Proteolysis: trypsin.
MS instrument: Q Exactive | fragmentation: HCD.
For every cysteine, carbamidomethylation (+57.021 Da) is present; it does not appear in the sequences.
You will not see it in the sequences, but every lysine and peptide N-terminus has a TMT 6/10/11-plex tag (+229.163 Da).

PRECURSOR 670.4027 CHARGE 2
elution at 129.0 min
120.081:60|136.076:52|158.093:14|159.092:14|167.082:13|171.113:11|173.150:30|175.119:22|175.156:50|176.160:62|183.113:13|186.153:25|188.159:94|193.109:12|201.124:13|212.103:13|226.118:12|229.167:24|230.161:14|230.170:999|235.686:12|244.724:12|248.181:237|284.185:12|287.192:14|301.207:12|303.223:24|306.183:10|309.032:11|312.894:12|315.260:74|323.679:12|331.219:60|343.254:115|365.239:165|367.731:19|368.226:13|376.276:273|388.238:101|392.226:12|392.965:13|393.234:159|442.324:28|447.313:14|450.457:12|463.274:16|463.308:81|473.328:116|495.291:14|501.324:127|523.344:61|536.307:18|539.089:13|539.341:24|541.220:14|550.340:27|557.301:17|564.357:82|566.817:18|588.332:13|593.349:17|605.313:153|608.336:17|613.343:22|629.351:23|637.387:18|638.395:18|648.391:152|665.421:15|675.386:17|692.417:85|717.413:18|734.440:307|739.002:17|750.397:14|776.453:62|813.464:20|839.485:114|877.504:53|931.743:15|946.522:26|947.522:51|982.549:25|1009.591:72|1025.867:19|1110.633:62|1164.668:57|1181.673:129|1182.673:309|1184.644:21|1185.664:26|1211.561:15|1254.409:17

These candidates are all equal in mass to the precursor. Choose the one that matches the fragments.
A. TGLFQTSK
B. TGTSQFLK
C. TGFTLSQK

The answer is A.

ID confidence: secure, 99%
Assigned peaks: y1 at 376.276, y2 at 463.308, y3 at 564.357, y4 at 692.417, y5 at 839.485, y7 at 1009.591, b1 at 331.219, b2 at 388.238, b3 at 501.324, b4 at 648.391, b5 at 776.453, b6 at 877.504, y4-NH3 at 675.386, b7-H2O at 946.522, a1 at 303.223, a3 at 473.328, Imm-F at 120.081, intact tag at 230.170